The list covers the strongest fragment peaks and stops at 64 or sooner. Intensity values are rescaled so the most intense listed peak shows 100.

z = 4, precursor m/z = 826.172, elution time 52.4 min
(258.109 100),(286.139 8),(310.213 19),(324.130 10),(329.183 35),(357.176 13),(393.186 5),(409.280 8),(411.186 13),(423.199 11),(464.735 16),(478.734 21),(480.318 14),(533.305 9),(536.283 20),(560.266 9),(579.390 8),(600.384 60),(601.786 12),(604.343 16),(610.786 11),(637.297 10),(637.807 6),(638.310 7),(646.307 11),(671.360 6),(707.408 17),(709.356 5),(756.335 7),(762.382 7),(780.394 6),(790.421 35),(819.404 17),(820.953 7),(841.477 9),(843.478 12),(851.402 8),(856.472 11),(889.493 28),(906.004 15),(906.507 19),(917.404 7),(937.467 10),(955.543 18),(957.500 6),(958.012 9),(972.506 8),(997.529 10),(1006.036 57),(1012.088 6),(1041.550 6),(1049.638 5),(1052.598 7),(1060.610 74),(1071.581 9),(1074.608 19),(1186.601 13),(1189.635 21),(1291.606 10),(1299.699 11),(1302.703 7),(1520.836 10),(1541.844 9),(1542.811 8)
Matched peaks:
533.305	y5
604.343	y6
790.421	y7
889.493	y8
1074.608	y10
1189.635	y11
957.500	y18++
1006.036	y19++
1041.550	y20++
324.130	b3
423.199	b4
536.283	b5
762.382	b7
819.404	b8
478.734	b9++
560.266	b10++
610.786	b11++
1291.606	b12
646.307	b12++
851.402	b16++
997.529	y19-NH3++
601.786	b11-H2O++
637.297	b12-H2O++
286.139	internal ADV
310.213	internal VLP
411.186	internal PPTD
Ranked matches:
1) HADVLPEGHYTAPPTDLNALDGKVWAATVSR | confident
Molecular formula: C147H225N41O46; Share of listed intensity explained: 40%; Measured neutral mass: 3300.659 Da
Another precursor seems to contribute: AADVPIVVAVNKIDVEGADPTKVR [z=3] - b3 258.109, b4 357.176, y5 600.384, y9 972.506, y10 1071.581, y11 1186.601, y12 1299.699

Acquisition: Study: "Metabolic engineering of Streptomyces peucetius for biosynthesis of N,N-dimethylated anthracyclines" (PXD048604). Derived from Streptomyces peucetius subsp. caesius. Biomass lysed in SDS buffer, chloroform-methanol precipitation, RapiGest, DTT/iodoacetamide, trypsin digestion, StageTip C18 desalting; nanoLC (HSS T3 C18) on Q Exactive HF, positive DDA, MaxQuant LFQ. Proteins were digested with trypsin. Instrument: Q Exactive HF (fragmentation by HCD).